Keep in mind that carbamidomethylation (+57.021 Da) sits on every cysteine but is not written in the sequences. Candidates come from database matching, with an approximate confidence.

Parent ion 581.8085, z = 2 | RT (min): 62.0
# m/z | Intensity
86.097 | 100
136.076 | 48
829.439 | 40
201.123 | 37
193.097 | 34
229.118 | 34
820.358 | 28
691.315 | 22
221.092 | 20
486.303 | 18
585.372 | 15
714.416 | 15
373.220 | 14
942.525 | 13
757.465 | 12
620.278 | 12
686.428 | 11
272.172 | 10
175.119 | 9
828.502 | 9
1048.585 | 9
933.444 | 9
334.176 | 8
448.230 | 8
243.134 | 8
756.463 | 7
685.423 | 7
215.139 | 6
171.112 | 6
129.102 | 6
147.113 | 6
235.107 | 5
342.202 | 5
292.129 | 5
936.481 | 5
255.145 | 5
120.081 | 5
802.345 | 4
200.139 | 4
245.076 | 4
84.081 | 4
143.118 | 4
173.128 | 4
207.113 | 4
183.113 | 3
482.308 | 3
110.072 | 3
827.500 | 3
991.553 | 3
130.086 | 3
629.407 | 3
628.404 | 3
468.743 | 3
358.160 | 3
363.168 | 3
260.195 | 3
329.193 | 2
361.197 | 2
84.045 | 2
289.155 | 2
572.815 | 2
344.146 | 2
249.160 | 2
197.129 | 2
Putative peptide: GYIDEVITPR - 99%
PTMs: none
Molecular formula: C52H83N13O17
Mass error: -0.5 ppm
Intensity explained: 53%
Precursor neutral mass: 1161.602 Da
Matched peaks: 86.097 immonium L/I, 136.076 immonium Y, 829.439 y7, 193.097 a2, 221.092 b2, 486.303 y4, 585.372 y5, 714.416 y6, 373.220 y3, 942.525 y8, 272.172 y2, 175.119 y1, 334.176 b3, 215.139 internal IT, 255.145 y2-NH3, 245.076 internal DE, 358.160 internal IDE, 84.045 immonium E-H2O, 344.146 internal DEV, 197.129 internal IT-H2O
Likely also present: DLIEAGDSWR, charge 2, m/z 581.28; its peaks: 229.118 b2, 342.202 b3, 361.197 y2, 448.230 y3, 620.278 y5, 691.315 y6, 820.358 y7, 933.444 y8

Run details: The sample was prepared from Methylocystis hydrogenophila. The sample: strain: SC2; material: cells. The digestion used trypsin. Which instrument? Q Exactive.